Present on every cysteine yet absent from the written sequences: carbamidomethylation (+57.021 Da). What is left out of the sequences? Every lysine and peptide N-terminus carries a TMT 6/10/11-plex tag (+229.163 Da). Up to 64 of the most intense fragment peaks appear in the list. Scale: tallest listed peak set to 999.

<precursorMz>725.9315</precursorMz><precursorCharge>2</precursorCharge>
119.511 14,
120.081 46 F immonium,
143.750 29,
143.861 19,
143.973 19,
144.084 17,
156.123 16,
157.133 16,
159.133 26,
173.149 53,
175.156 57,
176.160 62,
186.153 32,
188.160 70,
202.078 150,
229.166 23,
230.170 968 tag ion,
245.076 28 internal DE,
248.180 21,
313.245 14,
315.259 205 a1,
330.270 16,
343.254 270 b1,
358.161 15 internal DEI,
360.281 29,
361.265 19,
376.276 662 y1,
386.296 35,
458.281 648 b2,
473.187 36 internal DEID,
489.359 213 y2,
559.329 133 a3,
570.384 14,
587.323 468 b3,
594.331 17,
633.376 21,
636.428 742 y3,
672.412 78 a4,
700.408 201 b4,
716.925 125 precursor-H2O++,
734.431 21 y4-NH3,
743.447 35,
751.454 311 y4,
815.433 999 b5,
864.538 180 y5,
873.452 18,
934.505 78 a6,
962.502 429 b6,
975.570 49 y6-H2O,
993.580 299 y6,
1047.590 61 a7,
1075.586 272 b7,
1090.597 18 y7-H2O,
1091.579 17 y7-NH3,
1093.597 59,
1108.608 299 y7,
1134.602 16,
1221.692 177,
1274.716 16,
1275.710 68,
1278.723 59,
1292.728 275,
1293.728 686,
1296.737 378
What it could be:
* LDEIDFIK [confident]
Chemical formula: C62[13C]8H113N11[15N]2O19
Monoisotopic mass: 1449.8485 Da
Cleavages seen: 7 of 7
Measured neutral mass: 1449.848 Da
Stretches of unproven order: none

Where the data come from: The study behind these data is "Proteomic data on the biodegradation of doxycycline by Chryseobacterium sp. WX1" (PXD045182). Sampled organism(s): Chryseobacterium sp. P567. Sample conditions: strain: WX1; material: cells; time: 24 h; medium: doxycycline degradation medium. Peptides were produced with trypsin as the protease. Instrument: Orbitrap Exploris 480 (fragmentation by HCD).